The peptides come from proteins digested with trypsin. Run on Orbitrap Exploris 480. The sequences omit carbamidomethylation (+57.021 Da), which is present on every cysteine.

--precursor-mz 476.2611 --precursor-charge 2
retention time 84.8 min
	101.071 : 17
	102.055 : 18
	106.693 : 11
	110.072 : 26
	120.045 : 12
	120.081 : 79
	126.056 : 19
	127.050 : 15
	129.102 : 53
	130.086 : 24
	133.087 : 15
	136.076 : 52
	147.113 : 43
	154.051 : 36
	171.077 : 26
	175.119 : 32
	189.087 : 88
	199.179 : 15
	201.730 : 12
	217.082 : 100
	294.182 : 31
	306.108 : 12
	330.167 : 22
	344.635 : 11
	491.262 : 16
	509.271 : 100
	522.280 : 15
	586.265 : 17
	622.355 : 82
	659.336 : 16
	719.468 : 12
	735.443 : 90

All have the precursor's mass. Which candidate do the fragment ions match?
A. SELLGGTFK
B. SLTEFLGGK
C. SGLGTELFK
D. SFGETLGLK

A
Compare the matched b and y ions: 7 for A, 1 for B, 2 for C and 1 for D.

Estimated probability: 99%
Fragment annotation: 102.055 E immonium | 120.081 F immonium | 129.102 y_1-18 | 130.086 y_1-17 | 147.113 y_1 | 189.087 a_2 | 217.082 b_2 | 294.182 y_2 | 330.167 b_3 | 491.262 y_5-18 | 509.271 y_5 | 622.355 y_6 | 735.443 y_7